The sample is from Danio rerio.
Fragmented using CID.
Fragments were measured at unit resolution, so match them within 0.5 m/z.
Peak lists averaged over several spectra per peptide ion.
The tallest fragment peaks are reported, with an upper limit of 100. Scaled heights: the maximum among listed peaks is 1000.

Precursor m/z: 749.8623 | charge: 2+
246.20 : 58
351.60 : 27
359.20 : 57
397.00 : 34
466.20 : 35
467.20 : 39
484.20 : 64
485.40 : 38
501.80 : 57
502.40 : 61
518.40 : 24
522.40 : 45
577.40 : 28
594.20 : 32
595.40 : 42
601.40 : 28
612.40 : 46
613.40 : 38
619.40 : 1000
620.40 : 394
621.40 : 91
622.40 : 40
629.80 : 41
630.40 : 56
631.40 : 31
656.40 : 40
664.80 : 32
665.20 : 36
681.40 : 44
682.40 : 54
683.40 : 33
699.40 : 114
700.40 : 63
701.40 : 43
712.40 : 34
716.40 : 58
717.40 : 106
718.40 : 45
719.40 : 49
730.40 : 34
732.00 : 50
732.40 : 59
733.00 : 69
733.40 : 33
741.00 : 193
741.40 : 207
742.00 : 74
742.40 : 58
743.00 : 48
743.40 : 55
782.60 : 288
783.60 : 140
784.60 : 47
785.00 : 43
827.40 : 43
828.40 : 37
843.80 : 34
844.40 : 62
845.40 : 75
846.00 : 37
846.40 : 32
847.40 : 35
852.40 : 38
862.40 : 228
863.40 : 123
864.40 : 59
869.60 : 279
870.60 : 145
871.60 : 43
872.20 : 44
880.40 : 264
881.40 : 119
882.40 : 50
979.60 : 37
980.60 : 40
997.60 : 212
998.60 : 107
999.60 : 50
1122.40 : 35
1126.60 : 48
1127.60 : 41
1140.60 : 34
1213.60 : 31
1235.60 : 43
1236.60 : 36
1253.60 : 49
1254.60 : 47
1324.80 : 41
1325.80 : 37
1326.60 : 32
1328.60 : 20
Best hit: GLDSEQSYPYLAR [0.99]
Modified residues: none
Matched peaks: 246.20 -> y2, 359.20 -> y3, 484.20 -> b5-H2O, 502.40 -> b5, 522.40 -> y4, 601.40 -> y5-H2O, 612.40 -> b6-H2O, 619.40 -> y5, 620.40 -> y5 M+1, 630.40 -> b6, 631.40 -> b6 M+1, 699.40 -> b7-H2O, 717.40 -> b7, 718.40 -> b7 M+1, 741.00 -> precursor-H2O(2+), 782.60 -> y6, 783.60 -> y6 M+1, 862.40 -> b8-H2O, 869.60 -> y7, 870.60 -> y7 M+1, 880.40 -> b8, 881.40 -> b8 M+1, 979.60 -> y8-H2O, 980.60 -> y8-NH3, 997.60 -> y8, 998.60 -> y8 M+1, 1126.60 -> y9, 1127.60 -> y9 M+1, 1140.60 -> b10, 1213.60 -> y10, 1235.60 -> b11-H2O, 1253.60 -> b11, 1254.60 -> b11 M+1, 1324.80 -> b12, 1325.80 -> b12 M+1, 1328.60 -> y11